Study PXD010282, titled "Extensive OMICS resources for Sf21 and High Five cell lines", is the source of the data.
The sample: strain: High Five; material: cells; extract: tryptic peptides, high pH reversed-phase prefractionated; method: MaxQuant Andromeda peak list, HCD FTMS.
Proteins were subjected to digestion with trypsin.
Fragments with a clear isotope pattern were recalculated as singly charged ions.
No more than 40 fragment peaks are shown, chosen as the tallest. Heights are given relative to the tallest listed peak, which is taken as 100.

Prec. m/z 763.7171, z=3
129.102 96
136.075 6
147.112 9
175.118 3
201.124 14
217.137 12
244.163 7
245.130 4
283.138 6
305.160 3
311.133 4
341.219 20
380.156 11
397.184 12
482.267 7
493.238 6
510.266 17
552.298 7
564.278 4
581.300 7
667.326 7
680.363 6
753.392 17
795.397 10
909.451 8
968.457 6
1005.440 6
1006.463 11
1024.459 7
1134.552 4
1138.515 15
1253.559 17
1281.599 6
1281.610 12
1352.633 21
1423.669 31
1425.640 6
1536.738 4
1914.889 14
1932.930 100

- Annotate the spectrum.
  147.112 y1; 552.298 y4; 667.326 y5; 909.451 y7; 1138.515 y9; 1253.559 y10; 1352.633 y11; 1423.669 y12; 1536.738 y13; 1932.930 y18; 753.392 b8; 129.102 y1-H2O; 1914.889 y18-H2O; 1134.552 b12-NH3; 1006.463 b19-H2O^2; 201.124 a2; 283.138 internal-PGGA; 397.184 internal-PGGAN; 510.266 internal-PGGANI; 136.075 immonium Y

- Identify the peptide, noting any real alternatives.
    DLKPGGANIAVDNDNKDEYIK | 99%